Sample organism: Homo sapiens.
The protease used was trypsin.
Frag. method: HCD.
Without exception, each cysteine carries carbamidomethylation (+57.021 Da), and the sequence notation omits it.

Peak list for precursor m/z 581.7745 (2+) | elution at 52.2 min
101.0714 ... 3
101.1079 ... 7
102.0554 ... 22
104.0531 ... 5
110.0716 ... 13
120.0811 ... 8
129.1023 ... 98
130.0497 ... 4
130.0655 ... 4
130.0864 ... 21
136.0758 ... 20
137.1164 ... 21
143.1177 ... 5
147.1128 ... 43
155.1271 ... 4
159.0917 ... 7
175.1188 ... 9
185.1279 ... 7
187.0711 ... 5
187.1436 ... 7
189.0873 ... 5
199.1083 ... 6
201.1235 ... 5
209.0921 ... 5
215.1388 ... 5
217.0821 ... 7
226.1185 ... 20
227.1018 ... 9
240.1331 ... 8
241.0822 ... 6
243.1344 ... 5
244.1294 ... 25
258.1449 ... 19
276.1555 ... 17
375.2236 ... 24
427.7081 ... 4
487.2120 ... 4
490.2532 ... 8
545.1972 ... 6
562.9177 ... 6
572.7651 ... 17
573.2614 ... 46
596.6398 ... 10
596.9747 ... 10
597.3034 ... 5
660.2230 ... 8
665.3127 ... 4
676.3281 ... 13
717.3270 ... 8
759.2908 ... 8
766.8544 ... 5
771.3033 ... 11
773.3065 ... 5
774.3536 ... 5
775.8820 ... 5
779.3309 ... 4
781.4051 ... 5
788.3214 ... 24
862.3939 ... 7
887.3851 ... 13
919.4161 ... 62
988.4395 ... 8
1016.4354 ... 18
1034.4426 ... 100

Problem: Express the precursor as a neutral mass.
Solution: 1161.534 Da, calculated as (m/z − 1.00728) × 2.

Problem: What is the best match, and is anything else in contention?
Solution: KN[+0.9840]GGEWDVEK
Match confidence: very strong, 99%
Alternatives: none in contention

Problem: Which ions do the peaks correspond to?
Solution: 1034.4426 is y9+; 129.1023 is y1-H2O+; 919.4161 is y8+; 573.2614 is parent-NH3++; 147.1128 is y1+; 244.1294 is b2+; 788.3214 is b7+; 375.2236 is y3+; 102.0554 is immonium E; 130.0864 is y1-NH3+; 226.1185 is b2-H2O+; 258.1449 is y2-H2O+; 1016.4354 is b9+; 572.7651 is parent-H2O++; 276.1555 is y2+; 887.3851 is b8+; 676.3281 is y5+; 227.1018 is b2-NH3+; 490.2532 is y4+; 988.4395 is a9+; 101.1079 is a1+; 159.0917 is immonium W; 862.3939 is y7+; 187.0711 is internal-GE; 487.2120 is b5+

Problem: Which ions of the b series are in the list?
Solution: b2, b5, b7, b8 and b9.

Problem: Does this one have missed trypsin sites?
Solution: The sequence shows 1: after K1.

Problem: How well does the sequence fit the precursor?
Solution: The calculated m/z is 581.7724, so the error is +3.6 ppm.